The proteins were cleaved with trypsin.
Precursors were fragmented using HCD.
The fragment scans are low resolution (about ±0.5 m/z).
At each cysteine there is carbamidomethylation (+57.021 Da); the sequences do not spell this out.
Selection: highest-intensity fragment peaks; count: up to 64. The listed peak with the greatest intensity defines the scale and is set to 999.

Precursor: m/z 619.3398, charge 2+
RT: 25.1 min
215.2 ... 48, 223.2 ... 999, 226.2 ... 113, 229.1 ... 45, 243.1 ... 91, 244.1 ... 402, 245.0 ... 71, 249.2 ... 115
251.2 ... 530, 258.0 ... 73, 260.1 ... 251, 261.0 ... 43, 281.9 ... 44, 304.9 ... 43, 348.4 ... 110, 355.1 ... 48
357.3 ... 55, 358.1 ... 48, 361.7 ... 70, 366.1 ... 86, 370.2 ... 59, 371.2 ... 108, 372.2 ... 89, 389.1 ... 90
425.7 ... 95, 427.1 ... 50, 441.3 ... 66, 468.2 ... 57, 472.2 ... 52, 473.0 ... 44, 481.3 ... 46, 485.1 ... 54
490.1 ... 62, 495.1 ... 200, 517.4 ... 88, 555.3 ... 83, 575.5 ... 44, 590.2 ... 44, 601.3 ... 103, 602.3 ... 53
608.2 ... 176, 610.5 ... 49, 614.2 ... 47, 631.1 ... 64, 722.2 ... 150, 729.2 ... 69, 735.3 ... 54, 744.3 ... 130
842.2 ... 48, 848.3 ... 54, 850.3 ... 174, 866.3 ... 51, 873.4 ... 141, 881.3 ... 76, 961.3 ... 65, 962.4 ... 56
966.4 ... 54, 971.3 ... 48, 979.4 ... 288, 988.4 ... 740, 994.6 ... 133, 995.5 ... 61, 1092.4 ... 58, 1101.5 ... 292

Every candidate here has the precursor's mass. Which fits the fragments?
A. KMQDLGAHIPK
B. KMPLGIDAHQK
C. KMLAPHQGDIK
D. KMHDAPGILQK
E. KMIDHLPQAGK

Answer: A (KMQDLGAHIPK).

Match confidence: near certain
Ions assigned: y2 = 244.1; b2 = 260.1; y8 = 850.3; b9 = 994.6; b7 = 744.3; y2-18 = 226.2; b3-17 = 371.2; y8^2+ = 425.7; b2-17 = 243.1; y10^2+ = 555.3; b8 = 881.3; b9 iso1 = 995.5; b3-18 = 370.2; y3 = 357.3; b4-18 = 485.1; a9 = 966.4